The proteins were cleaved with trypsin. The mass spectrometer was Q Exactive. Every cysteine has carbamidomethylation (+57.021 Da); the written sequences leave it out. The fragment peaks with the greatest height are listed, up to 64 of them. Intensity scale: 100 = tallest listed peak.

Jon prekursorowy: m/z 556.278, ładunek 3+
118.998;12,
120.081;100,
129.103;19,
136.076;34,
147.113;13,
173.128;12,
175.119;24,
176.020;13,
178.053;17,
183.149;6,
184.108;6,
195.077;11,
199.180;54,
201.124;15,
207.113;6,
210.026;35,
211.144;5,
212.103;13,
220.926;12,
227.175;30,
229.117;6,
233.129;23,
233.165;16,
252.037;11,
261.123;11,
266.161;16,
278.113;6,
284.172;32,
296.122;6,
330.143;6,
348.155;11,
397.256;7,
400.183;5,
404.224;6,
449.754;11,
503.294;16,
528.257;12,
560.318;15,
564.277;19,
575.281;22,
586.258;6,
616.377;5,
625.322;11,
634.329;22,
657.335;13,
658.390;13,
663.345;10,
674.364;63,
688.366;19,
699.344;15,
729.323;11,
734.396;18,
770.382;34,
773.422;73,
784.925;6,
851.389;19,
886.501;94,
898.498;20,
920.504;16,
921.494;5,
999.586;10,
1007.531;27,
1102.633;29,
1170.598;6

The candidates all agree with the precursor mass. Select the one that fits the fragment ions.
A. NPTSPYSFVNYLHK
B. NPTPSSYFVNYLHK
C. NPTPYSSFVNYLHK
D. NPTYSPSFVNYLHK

A: NPTSPYSFVNYLHK.

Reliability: 99%
Fragment annotation: 120.081 (imm(F)) | 129.103 (y(1)-H2O) | 136.076 (imm(Y)) | 147.113 (y(1)) | 184.108 (a(2)) | 195.077 (b(2)-NH3) | 212.103 (b(2)) | 266.161 (y(2)-H2O) | 284.172 (y(2)) | 296.122 (b(3)-NH3) | 330.143 (internal-SPY-H2O) | 348.155 (internal-SPY) | 397.256 (y(3)) | 400.183 (b(4)) | 528.257 (internal-NYLH) | 560.318 (y(4)) | 625.322 (y(10)-H2O²⁺) | 634.329 (y(10)²⁺) | 657.335 (y(5)-NH3) | 674.364 (y(5)) | 729.323 (b(7)-H2O) | 920.504 (y(7)) | 1007.531 (y(8)) | 1170.598 (y(9))